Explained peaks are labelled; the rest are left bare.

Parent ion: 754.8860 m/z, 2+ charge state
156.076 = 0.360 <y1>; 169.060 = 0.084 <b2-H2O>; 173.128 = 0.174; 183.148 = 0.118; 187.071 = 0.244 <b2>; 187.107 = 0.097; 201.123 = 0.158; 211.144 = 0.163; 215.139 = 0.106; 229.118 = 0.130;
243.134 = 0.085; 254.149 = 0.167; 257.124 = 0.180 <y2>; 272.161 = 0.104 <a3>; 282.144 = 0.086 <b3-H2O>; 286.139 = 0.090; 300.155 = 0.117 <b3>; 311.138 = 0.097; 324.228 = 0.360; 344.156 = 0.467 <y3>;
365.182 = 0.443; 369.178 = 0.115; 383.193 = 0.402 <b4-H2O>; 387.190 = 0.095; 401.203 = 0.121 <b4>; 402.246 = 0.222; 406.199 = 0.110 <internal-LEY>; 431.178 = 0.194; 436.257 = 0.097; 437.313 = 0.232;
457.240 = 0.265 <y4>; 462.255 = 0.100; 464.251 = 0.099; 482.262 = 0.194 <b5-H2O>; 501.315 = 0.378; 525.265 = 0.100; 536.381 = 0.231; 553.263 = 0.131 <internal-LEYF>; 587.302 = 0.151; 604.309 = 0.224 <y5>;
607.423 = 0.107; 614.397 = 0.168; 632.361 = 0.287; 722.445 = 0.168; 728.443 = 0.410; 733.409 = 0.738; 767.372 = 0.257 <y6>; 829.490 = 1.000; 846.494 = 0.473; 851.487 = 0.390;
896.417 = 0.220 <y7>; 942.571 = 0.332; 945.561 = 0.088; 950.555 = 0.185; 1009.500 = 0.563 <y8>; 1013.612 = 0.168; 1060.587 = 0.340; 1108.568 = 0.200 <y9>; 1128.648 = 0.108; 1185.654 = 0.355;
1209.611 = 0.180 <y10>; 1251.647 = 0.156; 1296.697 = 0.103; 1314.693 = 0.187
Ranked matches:
- EGLTVLEYFISTH (0.99)
Molecular formula: C70H105N15O22; Theoretical neutral mass: 1507.7559 Da; Share of listed intensity explained: 31%; Bonds covered: 11 of 12; Neutral mass: 1507.757 Da; Cleavage: one end was not made by the enzyme; Order not shown by the fragments: E1-G2

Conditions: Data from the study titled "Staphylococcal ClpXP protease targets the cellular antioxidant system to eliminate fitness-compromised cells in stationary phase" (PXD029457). Sample: Staphylococcus aureus. The peptides result from digestion with trypsin. Recorded on Orbitrap Fusion Lumos.